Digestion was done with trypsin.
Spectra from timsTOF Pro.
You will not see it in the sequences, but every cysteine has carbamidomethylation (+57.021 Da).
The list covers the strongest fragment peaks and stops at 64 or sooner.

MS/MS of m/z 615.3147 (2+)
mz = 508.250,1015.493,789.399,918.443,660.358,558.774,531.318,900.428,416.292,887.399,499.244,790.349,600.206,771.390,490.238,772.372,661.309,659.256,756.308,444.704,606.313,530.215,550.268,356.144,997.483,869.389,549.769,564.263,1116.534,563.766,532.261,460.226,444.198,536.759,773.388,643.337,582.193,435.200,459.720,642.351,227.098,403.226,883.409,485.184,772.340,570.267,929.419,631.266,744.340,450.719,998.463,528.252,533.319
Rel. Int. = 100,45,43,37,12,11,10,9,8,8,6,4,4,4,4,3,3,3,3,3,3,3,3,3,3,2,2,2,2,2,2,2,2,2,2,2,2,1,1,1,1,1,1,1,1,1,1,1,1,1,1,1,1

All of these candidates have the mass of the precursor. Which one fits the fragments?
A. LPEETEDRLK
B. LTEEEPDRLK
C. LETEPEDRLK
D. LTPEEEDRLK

LTPEEEDRLK (D).

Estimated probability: 99%
Assigned peaks:
227.098 internal PE
416.292 y3
450.719 y7-H2O^2+
459.720 y7^2+
485.184 internal PEEE
499.244 y8-H2O^2+
508.250 y8^2+
530.215 internal EEDR
531.318 y4
549.769 y9-H2O^2+
550.268 y9-H2O^2+ 13C
558.774 y9^2+
570.267 b5
600.206 internal PEEED
606.313 precursor-H2O^2+
642.351 y5-H2O
643.337 y5-NH3
660.358 y5
756.308 internal PEEEDR
771.390 y6-H2O
772.372 y6-NH3
789.399 y6
900.428 y7-H2O
918.443 y7
997.483 y8-H2O
998.463 y8-NH3
1015.493 y8
1116.534 y9